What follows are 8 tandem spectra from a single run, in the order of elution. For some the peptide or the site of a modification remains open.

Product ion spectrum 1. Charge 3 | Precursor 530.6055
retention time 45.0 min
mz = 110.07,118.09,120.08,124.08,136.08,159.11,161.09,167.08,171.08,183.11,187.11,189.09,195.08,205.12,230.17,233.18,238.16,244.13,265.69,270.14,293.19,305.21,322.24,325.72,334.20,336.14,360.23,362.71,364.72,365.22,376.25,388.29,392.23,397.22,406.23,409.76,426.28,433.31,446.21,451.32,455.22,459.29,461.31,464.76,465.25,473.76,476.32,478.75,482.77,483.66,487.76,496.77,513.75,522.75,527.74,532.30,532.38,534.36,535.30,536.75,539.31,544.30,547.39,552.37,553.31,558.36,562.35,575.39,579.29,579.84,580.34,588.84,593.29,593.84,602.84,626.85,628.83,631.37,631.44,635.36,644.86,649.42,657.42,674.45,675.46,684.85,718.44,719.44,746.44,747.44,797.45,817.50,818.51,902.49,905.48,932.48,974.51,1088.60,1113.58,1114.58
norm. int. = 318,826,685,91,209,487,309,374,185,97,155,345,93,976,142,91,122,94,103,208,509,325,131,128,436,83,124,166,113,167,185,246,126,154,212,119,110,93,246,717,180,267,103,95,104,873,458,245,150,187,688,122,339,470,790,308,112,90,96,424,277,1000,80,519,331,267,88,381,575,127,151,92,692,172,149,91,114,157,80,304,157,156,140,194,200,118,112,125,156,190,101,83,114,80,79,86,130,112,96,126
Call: [+304.2071]-RHS[+79.9663]GSYLVTSV 98%
Calculated monoisotopic mass: 1588.7935 Da; Bond coverage: 6 of 10; Protein match: Adenomatous polyposis coli protein (APC, P25054); Residues: 2833-2843; Precursor neutral mass: 1588.795 Da
Annotation: 118.09: y1 +V, 205.12: y2 +S, 461.31: b1 +[+304.2071]-R, 455.22: b5++, 536.75: b6++ +Y, 593.29: b7++ +L, 187.11: y2-H2O, 334.20: b3-H3PO4++, 362.71: b4-H3PO4++, 406.23: b5-H3PO4++, 446.21: b5-H2O++, 974.51: b6-H3PO4, 487.76: b6-H3PO4++, 527.74: b6-H2O++, 544.30: b7-H3PO4++, 593.84: b8-H3PO4++, 110.07: H immonium, 136.08: Y immonium, 305.21: cleaved tag

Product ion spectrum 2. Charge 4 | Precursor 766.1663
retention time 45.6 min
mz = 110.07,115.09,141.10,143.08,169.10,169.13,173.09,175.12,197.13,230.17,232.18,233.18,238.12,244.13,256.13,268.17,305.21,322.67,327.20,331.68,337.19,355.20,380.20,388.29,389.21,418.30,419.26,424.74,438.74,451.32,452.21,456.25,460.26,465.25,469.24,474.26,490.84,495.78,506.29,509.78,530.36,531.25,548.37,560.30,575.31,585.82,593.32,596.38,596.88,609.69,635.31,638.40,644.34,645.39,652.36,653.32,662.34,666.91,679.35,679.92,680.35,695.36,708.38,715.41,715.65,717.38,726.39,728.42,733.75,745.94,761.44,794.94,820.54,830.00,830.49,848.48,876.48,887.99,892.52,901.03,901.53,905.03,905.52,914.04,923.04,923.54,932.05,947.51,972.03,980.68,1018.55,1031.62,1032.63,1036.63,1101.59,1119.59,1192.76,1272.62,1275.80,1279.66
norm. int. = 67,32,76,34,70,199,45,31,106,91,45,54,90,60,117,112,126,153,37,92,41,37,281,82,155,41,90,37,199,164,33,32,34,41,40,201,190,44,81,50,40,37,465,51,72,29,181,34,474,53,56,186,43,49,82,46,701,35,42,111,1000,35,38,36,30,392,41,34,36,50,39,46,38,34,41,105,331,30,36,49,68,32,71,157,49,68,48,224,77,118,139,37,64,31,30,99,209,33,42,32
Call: [+304.2071]-NSSSPVAATPASVNTT[+79.9663]PDK[+304.2071]PK[+304.2071] 98%
Calculated monoisotopic mass: 3060.6314 Da; Bond coverage: 14 of 20; Protein match: Transcription factor HES-1 (HES1, Q14469); Residues: 9-29; Precursor neutral mass: 3060.636 Da
Annotation: 451.32: y1 +K[+304.2071], 548.37: y2 +P, 980.68: y3 +K[+304.2071], 490.84: y3++, 1192.76: y5 +PD, 596.88: y5++, 794.94: y8++ +NTT[+79.9663], 887.99: y10++ +SV, 972.03: y12++ +PA, 419.26: b1 +[+304.2071]-N, 506.29: b2 +S, 593.32: b3 +S, 680.35: b4 +S, 876.48: b6 +PV, 947.51: b7 +A, 1018.55: b8 +A, 1119.59: b9 +T, 530.36: y2-H2O, 1275.80: y6-H3PO4, 638.40: y6-H3PO4++, 745.94: y8-H3PO4++, 923.04: y12-H3PO4++, 575.31: b3-H2O, 662.34: b4-H2O, 1101.59: b9-H2O, 652.36: a4, 848.48: a6, 115.09: internal AA-CO, 141.10: internal PA-CO, 143.08: internal AA, 169.10: internal PA, 169.13: internal PV-CO, 173.09: internal AT, 197.13: internal PV, 238.12: internal PAS-H2O, 244.13: internal AAT, 256.13: internal PAS, 268.17: internal PVA, 355.20: internal SPVA, 469.24: internal PASVN, 645.39: internal PDK[+304.2071], 305.21: cleaved tag, 923.54: y12-H3PO4++ M+1

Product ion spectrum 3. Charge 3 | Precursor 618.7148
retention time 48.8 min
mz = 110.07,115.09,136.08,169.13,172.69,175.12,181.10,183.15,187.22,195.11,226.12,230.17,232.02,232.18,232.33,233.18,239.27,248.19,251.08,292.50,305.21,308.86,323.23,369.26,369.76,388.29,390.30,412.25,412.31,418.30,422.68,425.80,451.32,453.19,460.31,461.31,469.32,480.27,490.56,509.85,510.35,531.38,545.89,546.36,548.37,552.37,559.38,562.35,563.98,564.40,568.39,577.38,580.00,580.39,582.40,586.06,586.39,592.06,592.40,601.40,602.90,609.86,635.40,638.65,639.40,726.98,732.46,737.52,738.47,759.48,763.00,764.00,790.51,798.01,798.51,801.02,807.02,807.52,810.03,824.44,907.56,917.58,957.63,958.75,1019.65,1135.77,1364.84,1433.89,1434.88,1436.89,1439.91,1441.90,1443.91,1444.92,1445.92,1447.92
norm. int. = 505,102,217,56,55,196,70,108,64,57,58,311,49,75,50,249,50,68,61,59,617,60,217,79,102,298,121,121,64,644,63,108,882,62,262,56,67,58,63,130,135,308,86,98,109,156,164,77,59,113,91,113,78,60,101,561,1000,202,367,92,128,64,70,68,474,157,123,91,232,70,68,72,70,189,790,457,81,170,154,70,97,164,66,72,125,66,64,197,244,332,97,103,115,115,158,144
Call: [+304.2071]-K[+304.2071]IS[+79.9663]VVSTK[+304.2071] 99%
Calculated monoisotopic mass: 1853.1209 Da; Bond coverage: 6 of 7; Protein match: Isoform 4 of Apoptotic chromatin condensation inducer in the nucleus (ACIN1, Q9UKV3-5); Residues: 823-830; Precursor neutral mass: 1853.123 Da
Annotation: 451.32: y1 +K[+304.2071], 552.37: y2 +T, 639.40: y3 +S, 738.47: y4 +V, 737.52: b1 +[+304.2071]-K[+304.2071], 369.26: b1++, 425.80: b2++ +I, 1019.65: y7-H3PO4, 460.31: b3-H3PO4++, 509.85: b4-H3PO4++, 559.38: b5-H3PO4++, 602.90: b6-H3PO4++, 586.06: precursor-H3PO4+++, 305.21: cleaved tag, 510.35: b4-H3PO4++ M+1, 586.39: precursor-H3PO4+++ M+1

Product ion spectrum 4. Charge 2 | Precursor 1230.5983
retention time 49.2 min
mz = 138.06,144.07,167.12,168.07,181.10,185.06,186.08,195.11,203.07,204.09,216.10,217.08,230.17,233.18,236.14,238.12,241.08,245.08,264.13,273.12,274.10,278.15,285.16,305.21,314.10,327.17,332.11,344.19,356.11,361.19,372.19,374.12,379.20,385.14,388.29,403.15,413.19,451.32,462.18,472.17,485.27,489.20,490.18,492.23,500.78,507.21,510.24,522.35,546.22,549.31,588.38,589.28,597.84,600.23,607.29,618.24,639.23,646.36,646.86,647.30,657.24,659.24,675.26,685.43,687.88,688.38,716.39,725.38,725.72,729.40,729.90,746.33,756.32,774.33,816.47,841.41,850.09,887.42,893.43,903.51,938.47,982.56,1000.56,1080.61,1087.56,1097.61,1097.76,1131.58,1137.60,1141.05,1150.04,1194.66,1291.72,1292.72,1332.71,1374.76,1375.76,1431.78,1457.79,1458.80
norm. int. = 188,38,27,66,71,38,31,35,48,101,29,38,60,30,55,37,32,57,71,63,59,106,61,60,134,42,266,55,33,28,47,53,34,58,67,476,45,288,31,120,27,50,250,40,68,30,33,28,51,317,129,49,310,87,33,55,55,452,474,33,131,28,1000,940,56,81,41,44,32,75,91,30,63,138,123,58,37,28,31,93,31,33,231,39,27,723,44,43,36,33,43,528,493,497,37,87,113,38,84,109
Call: [+42.0106]-SSDASQGVITT[+79.9663]PPPPSMPHK[+304.2071] 98%
Calculated monoisotopic mass: 2459.1728 Da; Bond coverage: 17 of 19; Protein match: Gamma-adducin (ADD3, Q9UEY8); Residues: 2-21; Precursor neutral mass: 2459.182 Da
Annotation: 451.32: y1 +K[+304.2071], 588.38: y2 +H, 685.43: y3 +P, 816.47: y4 +M, 903.51: y5 +S, 1000.56: y6 +P, 1097.61: y7 +P, 1194.66: y8 +P, 1291.72: y9 +P, 217.08: b2 +[+42.0106]-SS, 332.11: b3 +D, 403.15: b4 +A, 490.18: b5 +S, 618.24: b6 +Q, 675.26: b7 +G, 774.33: b8 +V, 887.42: b9 +I, 1374.76: y10-H3PO4, 687.88: y10-H3PO4++, 314.10: b3-H2O, 385.14: b4-H2O, 472.17: b5-H2O, 600.23: b6-H2O, 657.24: b7-H2O, 756.32: b8-H2O, 462.18: a5, 746.33: a8, 167.12: internal PP-CO, 185.06: internal SD-H2O, 195.11: internal PP, 203.07: internal SD, 216.10: internal SQ, 273.12: internal SQG, 274.10: internal SDA, 285.16: internal QGV, 372.19: internal SQGV, 379.20: internal PPPS, 413.19: internal PPSM, 510.24: internal PPPSM, 607.29: internal PPPPSM, 647.30: internal PPSMPH, 305.21: cleaved tag, 688.38: y10-H3PO4++ M+1, 1292.72: y9 M+1, 1375.76: y10-H3PO4 M+1

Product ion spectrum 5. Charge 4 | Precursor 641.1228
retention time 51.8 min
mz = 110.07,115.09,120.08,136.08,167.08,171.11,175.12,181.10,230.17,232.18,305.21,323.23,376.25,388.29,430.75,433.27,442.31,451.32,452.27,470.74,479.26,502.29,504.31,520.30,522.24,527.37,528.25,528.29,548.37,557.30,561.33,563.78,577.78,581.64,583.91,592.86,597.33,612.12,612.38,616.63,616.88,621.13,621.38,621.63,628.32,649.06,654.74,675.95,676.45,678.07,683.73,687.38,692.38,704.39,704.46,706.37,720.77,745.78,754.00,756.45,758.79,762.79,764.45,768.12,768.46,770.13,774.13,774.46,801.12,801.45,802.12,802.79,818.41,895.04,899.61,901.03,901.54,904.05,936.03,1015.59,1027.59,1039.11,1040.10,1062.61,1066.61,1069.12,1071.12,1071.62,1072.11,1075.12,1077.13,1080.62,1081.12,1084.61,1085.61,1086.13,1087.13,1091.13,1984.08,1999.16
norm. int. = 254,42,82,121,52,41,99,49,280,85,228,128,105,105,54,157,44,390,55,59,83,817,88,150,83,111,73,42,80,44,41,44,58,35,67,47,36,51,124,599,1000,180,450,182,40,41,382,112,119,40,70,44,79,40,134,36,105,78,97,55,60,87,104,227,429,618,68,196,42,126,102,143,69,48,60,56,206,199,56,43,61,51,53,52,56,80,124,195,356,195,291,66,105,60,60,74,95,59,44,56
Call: [+304.2071]-AGSPS[+79.9663]RDVGPSLGLK[+304.2071]K[+304.2071] 60%; or [+304.2071]-AGS[+79.9663]PSRDVGPSLGLK[+304.2071]K[+304.2071] 35%
The doubt is over which residue is modified.
Protein match: Partitioning defective 3 homolog (PARD3, Q8TEW0); Residues: 871-886; Precursor neutral mass: 2560.462 Da
Annotation, taking the likeliest candidate: 451.32: y1 +K[+304.2071], 442.31: y2++ +K[+304.2071], 527.37: y4++ +GL, 583.91: y5++ +L, 675.95: y7++ +PS, 704.46: y8++ +G, 754.00: y9++ +V, 376.25: b1 +[+304.2071]-A, 433.27: b2 +G, 520.30: b3 +S, 528.25: b7++, 577.78: b8++ +V, 704.39: b15+++, 1084.61: y15-H2O++, 502.29: b3-H2O, 479.26: b7-H3PO4++, 557.30: b9-H3PO4++, 616.63: precursor-H3PO4++++, 305.21: cleaved tag, 616.88: precursor-H3PO4++++ M+1, 676.45: y7++ M+1

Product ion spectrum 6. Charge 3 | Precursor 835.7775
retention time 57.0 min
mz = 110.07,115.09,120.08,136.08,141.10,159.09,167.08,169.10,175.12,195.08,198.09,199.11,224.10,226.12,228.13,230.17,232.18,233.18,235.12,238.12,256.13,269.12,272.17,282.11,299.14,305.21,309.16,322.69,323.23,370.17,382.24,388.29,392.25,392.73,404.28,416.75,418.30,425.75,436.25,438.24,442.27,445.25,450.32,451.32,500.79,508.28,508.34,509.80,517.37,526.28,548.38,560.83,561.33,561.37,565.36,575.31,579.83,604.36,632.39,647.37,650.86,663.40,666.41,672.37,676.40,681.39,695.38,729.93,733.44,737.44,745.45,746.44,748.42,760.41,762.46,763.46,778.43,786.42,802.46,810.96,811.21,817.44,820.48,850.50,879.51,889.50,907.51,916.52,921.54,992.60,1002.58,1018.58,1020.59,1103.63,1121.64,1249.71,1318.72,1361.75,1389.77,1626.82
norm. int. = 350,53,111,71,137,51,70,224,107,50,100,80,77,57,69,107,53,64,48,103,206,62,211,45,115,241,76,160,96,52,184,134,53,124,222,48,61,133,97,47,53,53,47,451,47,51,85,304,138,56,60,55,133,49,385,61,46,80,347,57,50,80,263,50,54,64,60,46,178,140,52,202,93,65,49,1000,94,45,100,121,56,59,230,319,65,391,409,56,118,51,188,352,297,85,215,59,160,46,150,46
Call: [+304.2071]-VLDTSSLTQS[+79.9663]APASPTNK[+304.2071] 99%
Calculated monoisotopic mass: 2504.3020 Da; Bond coverage: 16 of 17; Protein match: Regulatory-associated protein of mTOR (RPTOR, Q8N122); Residues: 850-867; Precursor neutral mass: 2504.311 Da
Annotation: 451.32: y1 +K[+304.2071], 565.36: y2 +N, 666.41: y3 +T, 763.46: y4 +P, 382.24: y4++, 850.50: y5 +S, 425.75: y5++, 921.54: y6 +A, 1018.58: y7 +P, 509.80: y7++, 404.28: b1 +[+304.2071]-V, 517.37: b2 +L, 632.39: b3 +D, 733.44: b4 +T, 820.48: b5 +S, 907.51: b6 +S, 1020.59: b7 +L, 1121.64: b8 +T, 1249.71: b9 +Q, 745.45: y4-H2O, 746.44: y4-NH3, 416.75: y5-H2O++, 500.79: y7-H2O++, 579.83: y9-H3PO4++, 802.46: b5-H2O, 889.50: b6-H2O, 1002.58: b7-H2O, 1103.63: b8-H2O, 1318.72: b10-H3PO4, 1389.77: b11-H3PO4, 879.51: a6, 992.60: a7, 141.10: internal AP-CO, 169.10: internal AP, 199.11: internal PT, 238.12: internal PAS-H2O, 256.13: internal PAS, 305.21: cleaved tag

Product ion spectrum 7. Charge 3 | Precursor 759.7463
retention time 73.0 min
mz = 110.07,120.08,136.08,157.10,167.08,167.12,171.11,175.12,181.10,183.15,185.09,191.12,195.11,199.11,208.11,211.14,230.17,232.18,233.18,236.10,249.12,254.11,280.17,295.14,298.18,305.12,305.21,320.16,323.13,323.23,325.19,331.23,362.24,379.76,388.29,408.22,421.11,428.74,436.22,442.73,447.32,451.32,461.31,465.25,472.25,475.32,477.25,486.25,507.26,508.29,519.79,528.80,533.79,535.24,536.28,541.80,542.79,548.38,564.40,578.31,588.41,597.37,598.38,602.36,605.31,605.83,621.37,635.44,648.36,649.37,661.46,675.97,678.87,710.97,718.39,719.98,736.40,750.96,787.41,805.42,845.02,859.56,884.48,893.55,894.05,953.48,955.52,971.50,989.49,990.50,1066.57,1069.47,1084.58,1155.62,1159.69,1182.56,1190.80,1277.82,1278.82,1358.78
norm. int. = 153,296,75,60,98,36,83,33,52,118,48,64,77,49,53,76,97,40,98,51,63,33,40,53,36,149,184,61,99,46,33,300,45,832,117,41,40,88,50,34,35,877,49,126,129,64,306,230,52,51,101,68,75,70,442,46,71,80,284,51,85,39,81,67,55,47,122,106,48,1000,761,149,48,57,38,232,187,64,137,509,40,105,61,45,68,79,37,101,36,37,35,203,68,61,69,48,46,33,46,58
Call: [+304.2071]-C[+57.0215]ALSS[+79.9663]PSLAFTPPIK[+304.2071] 99%
Calculated monoisotopic mass: 2276.2137 Da; Bond coverage: 9 of 14; Protein match: Nucleoporin NUP35 (NUP35, Q8NFH5); Residues: 255-269; Precursor neutral mass: 2276.217 Da
Annotation: 451.32: y1 +K[+304.2071], 564.40: y2 +I, 661.46: y3 +P, 331.23: y3++, 379.76: y4++ +P, 859.56: y5 +T, 465.25: b1 +[+304.2071]-C[+57.0215], 536.28: b2 +A, 649.37: b3 +L, 736.40: b4 +S, 718.39: b4-H2O, 805.42: b5-H3PO4, 1069.47: b7-H2O, 1182.56: b8-H2O, 508.29: a2, 621.37: a3, 157.10: internal PS-CO, 167.08: internal PS-H2O, 167.12: internal PP-CO, 171.11: internal TP-CO, 181.10: internal TP-H2O, 183.15: internal PI-CO, 185.09: internal PS, 195.11: internal PP, 199.11: internal TP, 211.14: internal PI, 249.12: internal FT, 280.17: internal PSL-H2O, 298.18: internal PSL, 320.16: internal AFT, 120.08: F immonium, 305.21: cleaved tag

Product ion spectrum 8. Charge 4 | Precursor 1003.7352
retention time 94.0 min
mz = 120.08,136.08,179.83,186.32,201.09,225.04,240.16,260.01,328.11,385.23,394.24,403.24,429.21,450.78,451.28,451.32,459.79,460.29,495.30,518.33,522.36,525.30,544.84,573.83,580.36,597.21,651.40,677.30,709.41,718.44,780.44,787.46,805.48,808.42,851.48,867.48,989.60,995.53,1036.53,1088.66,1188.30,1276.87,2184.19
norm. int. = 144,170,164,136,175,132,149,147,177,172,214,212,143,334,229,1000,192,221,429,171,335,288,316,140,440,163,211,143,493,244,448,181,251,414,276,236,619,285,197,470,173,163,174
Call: [+304.2071]-NVLSSLAVYAEDS[+79.9663]EPESDGEAGIEAVGSAAEEK[+304.2071] 40%; or [+304.2071]-NVLSSLAVYAEDSEPES[+79.9663]DGEAGIEAVGSAAEEK[+304.2071] 35%; or [+304.2071]-NVLSSLAVY[+79.9663]AEDSEPESDGEAGIEAVGSAAEEK[+304.2071] 10%
The doubt is over which residue is modified.
Protein match: SAP30-binding protein (SAP30BP, Q9UHR5); Residues: 6-38; Precursor neutral mass: 4010.912 Da
Annotation, taking the likeliest candidate: 451.32: y1 +K[+304.2071], 580.36: y2 +E, 709.41: y3 +E, 780.44: y4 +A, 851.48: y5 +A, 995.53: y7 +GS, 518.33: b2 +[+304.2071]-NV, 718.44: b4 +LS, 805.48: b5 +S, 989.60: b7 +LA, 1088.66: b8 +V, 787.46: b5-H2O, 201.09: internal AE, 136.08: Y immonium

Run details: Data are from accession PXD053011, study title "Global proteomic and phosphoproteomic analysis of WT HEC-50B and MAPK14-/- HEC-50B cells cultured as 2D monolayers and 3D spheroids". Sampled organism(s): Homo sapiens. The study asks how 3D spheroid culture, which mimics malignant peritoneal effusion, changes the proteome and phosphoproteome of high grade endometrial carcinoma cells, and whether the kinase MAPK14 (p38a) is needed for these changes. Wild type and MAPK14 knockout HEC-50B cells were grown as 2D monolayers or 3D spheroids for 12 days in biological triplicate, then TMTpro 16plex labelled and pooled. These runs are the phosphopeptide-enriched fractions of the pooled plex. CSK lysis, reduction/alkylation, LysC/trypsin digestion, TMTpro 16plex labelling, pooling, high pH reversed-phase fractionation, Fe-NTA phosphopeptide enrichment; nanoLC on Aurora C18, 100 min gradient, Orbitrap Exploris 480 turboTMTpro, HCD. Sample conditions: strain: HEC-50B; material: cells; time: 12 days culture; extract: phosphopeptides (Fe-NTA enrichment); mixed conditions: wild type and MAPK14 knockout, 2D monolayer and 3D spheroid; fraction: 3. Peptides were produced with trypsin as the protease. The spectra come from Orbitrap Exploris 480, and fragmentation was by HCD.